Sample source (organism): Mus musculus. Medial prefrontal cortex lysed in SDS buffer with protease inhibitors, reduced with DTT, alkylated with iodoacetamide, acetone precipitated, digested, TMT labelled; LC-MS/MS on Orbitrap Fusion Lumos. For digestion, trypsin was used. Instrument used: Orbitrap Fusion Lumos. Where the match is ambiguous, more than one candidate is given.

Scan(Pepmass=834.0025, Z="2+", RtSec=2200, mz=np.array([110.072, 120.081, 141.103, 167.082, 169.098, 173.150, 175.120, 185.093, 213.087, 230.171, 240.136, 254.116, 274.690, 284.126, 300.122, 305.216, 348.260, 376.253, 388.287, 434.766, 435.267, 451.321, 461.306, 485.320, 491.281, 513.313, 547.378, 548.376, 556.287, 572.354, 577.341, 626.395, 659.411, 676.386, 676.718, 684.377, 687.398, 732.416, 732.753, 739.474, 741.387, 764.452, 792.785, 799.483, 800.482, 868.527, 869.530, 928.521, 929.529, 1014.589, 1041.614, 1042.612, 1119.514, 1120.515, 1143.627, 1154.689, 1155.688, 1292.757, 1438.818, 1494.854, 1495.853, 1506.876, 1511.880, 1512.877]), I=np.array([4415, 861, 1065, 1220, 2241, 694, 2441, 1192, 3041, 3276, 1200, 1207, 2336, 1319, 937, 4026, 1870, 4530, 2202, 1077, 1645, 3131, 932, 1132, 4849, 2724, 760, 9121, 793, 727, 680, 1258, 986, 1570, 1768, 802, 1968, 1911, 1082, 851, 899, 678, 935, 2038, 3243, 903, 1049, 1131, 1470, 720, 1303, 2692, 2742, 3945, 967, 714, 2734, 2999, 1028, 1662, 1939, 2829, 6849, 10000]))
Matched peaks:
y1 175.120
y5 572.354
y7 799.483
y8 928.521
y9 1041.614
y10 1154.689
b1 376.253
b2 513.313
b3 626.395
b4 739.474
b5 868.527
a1 348.260
a2 485.320
Imm-H 110.072
whole tag 305.216
Proposed peptide: [TMTpro]-AHLLEVQGLQVR (prob. 0.99)
Modified residues: a TMTpro tag on the N-terminus; Theoretical neutral mass: 1665.9851 Da; Backbone bonds with an ion: 7 of 11; Order not shown by the fragments: V6-Q7, G8-V11